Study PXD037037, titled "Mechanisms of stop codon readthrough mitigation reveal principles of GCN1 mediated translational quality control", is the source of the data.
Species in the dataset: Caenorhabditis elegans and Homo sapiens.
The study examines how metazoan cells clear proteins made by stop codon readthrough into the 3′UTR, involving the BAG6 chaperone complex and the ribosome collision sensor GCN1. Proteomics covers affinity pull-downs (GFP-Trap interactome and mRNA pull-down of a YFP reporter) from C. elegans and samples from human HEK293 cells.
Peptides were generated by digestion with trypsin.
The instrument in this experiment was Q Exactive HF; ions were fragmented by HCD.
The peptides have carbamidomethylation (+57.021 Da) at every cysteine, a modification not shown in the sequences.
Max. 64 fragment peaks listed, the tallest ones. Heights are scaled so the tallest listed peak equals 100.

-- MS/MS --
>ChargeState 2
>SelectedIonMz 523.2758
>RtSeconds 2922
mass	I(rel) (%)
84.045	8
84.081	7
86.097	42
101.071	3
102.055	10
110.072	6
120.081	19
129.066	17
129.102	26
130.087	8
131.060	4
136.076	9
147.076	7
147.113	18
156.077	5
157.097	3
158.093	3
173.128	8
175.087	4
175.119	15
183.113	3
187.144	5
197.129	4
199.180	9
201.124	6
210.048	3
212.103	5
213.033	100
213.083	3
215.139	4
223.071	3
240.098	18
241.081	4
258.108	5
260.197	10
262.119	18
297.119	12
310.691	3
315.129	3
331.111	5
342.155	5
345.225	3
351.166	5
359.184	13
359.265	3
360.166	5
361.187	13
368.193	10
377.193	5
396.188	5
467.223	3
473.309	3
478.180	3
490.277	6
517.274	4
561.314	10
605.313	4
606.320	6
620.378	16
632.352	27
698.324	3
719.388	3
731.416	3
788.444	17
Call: EQGVAALW(ox)R, fairly high
Molecular formula: C46H72N14O14 | Calculated mass: 1044.5352 Da | Error: +1.7 ppm | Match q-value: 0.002 | Order taken from the database: E1-Q2
Matched peaks:
84.045	imm E-H2O
86.097	imm L/I
101.071	imm Q
102.055	a1
158.093	y1-NH3
175.119	y1
240.098	b2-H2O
241.081	b2-NH3
258.108	b2
297.119	b3-H2O
315.129	b3
359.184	y2-H2O
360.166	y2-NH3
377.193	y2
396.188	b4-H2O
467.223	b5-H2O
490.277	y3
561.314	y4
632.352	y5
731.416	y6
788.444	y7